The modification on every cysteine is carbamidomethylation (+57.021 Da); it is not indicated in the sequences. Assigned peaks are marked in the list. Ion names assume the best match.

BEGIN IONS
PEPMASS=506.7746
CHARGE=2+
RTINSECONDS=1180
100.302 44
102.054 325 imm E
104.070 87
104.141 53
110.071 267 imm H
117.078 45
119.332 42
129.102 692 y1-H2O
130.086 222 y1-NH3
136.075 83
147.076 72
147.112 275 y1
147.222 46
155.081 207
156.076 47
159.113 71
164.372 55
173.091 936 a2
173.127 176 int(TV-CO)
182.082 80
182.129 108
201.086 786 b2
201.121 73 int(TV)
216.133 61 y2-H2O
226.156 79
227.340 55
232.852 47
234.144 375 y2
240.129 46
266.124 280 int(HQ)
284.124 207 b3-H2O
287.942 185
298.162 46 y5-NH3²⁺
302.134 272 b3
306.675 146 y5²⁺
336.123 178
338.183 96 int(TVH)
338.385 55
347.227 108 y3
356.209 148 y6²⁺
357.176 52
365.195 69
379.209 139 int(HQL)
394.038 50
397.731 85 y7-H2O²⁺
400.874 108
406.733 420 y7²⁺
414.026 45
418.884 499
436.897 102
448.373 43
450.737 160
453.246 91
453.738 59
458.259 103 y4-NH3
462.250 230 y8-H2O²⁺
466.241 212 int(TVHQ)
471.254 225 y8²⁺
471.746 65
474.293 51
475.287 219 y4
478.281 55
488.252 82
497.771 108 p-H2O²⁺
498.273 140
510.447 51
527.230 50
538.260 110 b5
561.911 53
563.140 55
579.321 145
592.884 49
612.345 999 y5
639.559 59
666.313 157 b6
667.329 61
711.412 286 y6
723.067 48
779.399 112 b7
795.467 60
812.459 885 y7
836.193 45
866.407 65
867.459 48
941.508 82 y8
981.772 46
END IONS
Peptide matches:
1. AETVHQLSK [secure]
Chemical formula: C43H73N13O15 | Theoretical neutral mass: 1011.5349 Da | Matched intensity: 70% | Bonds covered: 8 of 8 | From protein: Spectrin beta chain, non-erythrocytic 1 (SPTBN1, Q01082) | Measured neutral mass: 1011.535 Da | Residues the ladder does not order: none

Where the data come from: The sample is from Homo sapiens. Fragmented by HCD.